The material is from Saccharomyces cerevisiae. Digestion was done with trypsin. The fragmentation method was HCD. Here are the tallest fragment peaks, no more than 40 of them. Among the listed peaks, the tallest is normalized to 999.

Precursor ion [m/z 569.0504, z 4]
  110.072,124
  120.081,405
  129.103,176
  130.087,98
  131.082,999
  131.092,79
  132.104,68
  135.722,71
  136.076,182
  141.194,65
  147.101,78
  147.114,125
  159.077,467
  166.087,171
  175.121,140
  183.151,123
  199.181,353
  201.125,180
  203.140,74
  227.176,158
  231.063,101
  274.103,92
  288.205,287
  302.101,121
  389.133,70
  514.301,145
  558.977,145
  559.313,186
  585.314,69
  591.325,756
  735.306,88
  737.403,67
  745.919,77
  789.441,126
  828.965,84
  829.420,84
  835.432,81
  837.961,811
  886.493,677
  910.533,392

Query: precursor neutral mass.
It is 2272.172 Da, since (m/z − 1.00728) × 4 gives that value.

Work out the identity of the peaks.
{"a2": 131.082, "y14^2": 837.961, "y15^3": 591.325, "y15^2": 886.493, "b2": 159.077, "y2": 288.205, "y14^3+i": 559.313, "internal SI": 201.125, "y14^3": 558.977, "y4": 514.301, "y1": 175.121, "y13^2": 789.441, "Imm-H": 110.072, "internal ADD": 302.101, "internal DD": 231.063, "b3": 274.103, "y14-H2O^2": 828.965, "y12^2": 745.919, "b4": 389.133, "y12-NH3^2": 737.403}

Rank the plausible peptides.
{"SADDLPPSSHIRPWSIPELR": 0.99}

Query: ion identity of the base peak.
m/z: 131.082 | Ion: a2 | Description: the first 2 residues (SA), charge 1+, minus CO

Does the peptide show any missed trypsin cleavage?
It has none.